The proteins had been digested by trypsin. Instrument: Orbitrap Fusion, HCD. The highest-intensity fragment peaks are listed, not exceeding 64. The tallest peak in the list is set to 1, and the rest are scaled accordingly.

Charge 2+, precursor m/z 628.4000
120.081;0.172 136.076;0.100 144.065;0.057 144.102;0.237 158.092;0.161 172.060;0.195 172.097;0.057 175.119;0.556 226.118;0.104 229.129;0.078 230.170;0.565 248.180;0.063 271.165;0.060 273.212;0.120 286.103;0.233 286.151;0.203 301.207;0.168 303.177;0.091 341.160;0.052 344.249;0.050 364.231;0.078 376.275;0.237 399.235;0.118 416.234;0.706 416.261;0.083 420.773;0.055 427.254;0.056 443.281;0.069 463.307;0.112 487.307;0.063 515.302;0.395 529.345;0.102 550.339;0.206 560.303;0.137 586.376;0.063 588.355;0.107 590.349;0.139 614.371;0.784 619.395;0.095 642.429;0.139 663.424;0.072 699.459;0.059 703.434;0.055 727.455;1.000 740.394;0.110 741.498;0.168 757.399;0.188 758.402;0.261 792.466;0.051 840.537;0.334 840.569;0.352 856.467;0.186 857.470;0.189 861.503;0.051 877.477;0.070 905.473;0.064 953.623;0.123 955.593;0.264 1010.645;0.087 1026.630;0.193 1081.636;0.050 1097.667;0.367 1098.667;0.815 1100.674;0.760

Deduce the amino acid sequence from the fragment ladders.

The precursor's neutral mass is 1254.785 Da, given m/z 628.4000 and charge 2+.

From the C-terminus, the y series, with water plus one proton (19.018) as its origin:
y1 175.119: +156.101 = R
y ion 303.177: +128.058 = a gap that fits Q, or A + G (order open)
y ion 416.261: +113.084 = L/I
y ion 529.345: +113.084 = L/I
y ion 642.429: +113.084 = L/I
y ion 741.498: +99.069 = V
y ion 840.569: +99.071 = V
y ion 955.593: +115.024 = D
Last y -> MH+ (whole peptide): 300.20 = A with the terminal +229.16

b series read N-terminus first; origin at a proton (1.007):
b1 301.207: +300.200 = A with the terminal +229.16
b2 416.234: +115.027 = D
b3 515.302: +99.068 = V
b4 614.371: +99.069 = V
b5 727.455: +113.084 = L/I
b6 840.537: +113.082 = L/I
b7 953.623: +113.086 = L/I
b8 1010.645: +57.022 = G
Mass difference, last b ion to MH+ minus H2O: 227.14 = a gap that fits A + R, or L/I + N, or Q + V (order open)

Joining the ladders at b 1010.645 and y 175.119: 71.04 = A

(tmt)-ADVVLLLGAR, calculated mass 1254.786 Da, is the peptide that was matched. Telling L from I takes more than these masses.

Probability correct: 99%
Peaks accounted for: {"y1-NH3": 158.092, "y1": 175.119, "y2-NH3": 229.129, "cleaved tag": 230.170, "a1": 273.212, "y3-NH3": 286.151, "b1": 301.207, "y3": 303.177, "y4-NH3": 399.235, "b2": 416.234, "y4": 416.261, "internal-DVVL": 427.254, "a3": 487.307, "b3": 515.302, "y5": 529.345, "a4": 586.376, "b4": 614.371, "precursor-H2O++": 619.395, "y6": 642.429, "a5": 699.459, "b5": 727.455, "y7": 741.498, "b6": 840.537, "y8": 840.569, "b7": 953.623, "y9": 955.593, "b8": 1010.645}